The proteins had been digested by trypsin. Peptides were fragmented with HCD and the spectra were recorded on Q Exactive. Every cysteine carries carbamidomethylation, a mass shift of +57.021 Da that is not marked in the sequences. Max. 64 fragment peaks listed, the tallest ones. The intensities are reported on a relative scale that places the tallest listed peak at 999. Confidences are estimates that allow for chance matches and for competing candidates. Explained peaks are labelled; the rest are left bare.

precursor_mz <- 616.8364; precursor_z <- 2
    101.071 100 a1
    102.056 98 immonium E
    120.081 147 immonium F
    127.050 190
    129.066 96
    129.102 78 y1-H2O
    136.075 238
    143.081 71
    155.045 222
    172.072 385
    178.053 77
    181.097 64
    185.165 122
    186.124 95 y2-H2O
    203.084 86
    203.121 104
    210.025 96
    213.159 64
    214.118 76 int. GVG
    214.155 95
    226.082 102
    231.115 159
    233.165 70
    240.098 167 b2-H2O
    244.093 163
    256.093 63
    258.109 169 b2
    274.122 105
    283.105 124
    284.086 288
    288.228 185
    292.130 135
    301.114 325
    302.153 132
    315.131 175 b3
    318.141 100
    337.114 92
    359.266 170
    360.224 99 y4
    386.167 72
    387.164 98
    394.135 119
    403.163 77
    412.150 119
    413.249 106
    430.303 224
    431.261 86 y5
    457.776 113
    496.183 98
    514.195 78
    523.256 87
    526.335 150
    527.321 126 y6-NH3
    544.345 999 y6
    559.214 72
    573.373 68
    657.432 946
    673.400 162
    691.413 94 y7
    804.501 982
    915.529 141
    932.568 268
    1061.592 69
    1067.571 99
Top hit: QEGLGGFLAGVGK 0.50; or QEGLGGFIAGVGK 0.50
These differ only by I and L, which have the same mass.
Neutral mass: 1231.658 Da